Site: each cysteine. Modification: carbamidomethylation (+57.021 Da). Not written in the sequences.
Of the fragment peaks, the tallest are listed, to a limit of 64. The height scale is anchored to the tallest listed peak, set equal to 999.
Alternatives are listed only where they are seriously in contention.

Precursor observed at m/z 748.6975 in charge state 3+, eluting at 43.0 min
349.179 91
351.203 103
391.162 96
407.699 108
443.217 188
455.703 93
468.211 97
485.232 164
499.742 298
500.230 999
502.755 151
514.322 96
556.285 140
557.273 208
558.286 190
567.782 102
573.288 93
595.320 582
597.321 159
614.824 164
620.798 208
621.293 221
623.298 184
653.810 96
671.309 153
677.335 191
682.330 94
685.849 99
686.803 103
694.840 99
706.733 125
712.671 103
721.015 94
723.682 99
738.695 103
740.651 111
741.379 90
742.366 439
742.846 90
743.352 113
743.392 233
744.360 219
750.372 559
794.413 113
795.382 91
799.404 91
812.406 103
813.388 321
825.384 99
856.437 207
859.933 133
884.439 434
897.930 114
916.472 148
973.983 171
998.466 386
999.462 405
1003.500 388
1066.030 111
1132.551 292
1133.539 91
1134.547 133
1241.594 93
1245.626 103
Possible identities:
#1 LAHYAN(deam)AAADIEFNFPFGFK - strong, 85%
Mods: deamidation on N6
Chemical formula: C108H146N24O29
Calculated monoisotopic mass: 2243.0688 Da
Intensity explained: 46%
Peaks accounted for:
500.230 b10^2
595.320 y5
742.366 b7
884.439 b9
999.462 b10
1003.500 y8
813.388 b8
1132.551 y9
621.293 b12^2
856.437 y7
671.309 b6
556.285 b5
743.352 y13-NH3^2
351.203 y3
1245.626 y10
694.840 b13^2
825.384 b15^2
391.162 int. EFN
1241.594 b12
795.382 b8-H2O
742.846 b14-H2O^2

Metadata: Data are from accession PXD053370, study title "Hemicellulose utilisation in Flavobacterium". The sample is from Flavobacterium sp. F52. Sample conditions: strain: DSM2064 (UW101); material: whole cells; medium: minimal A medium with xyloglucan. Protease: trypsin. Spectrometer: Orbitrap Fusion.